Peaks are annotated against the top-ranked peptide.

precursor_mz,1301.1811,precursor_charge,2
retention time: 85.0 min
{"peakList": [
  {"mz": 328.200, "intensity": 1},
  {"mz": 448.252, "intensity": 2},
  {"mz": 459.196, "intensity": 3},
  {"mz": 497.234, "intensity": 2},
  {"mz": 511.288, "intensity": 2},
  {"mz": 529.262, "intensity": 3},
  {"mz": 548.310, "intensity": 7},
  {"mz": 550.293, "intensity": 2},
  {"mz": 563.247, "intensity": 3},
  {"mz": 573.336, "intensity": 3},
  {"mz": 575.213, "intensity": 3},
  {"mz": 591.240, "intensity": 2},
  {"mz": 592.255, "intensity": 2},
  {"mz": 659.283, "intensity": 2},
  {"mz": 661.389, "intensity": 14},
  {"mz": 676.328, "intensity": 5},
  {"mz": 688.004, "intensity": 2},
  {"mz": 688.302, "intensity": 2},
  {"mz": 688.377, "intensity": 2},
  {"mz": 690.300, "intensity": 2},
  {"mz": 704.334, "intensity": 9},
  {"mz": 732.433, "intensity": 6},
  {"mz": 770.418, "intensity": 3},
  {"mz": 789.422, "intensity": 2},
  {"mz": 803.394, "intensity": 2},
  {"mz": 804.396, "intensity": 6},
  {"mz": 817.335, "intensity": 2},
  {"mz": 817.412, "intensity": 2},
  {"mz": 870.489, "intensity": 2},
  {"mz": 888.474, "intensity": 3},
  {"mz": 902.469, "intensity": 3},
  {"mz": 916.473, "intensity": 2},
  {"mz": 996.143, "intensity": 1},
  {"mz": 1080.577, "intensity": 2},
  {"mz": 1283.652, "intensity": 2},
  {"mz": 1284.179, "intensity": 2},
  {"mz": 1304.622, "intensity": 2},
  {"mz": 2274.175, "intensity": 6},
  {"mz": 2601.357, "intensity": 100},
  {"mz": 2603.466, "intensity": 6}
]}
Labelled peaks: y5 at 548.31 | y6 +I at 661.39 | y7 +A at 732.43 | y20 2+ at 1080.58 | b6 at 704.33 | b7 +V at 803.39 | b8 +I at 916.47 | precursor at 2601.36
Putative peptide: VINDN[Deamidated]FVIVEGLMSTVHAITATQK
Confidence in the match: weak, 45%
Lower-ranked matches: VIN[Deamidated]DNFVIVEGLMSTVHAITATQK (weak, 40%)
The doubt is over which residue is modified.

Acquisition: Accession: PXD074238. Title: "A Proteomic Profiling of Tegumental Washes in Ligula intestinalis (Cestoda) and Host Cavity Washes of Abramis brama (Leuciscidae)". Recorded for this sample: extract: PBS wash with protease inhibitors. Protease: trypsin. These spectra were measured on timsTOF Pro.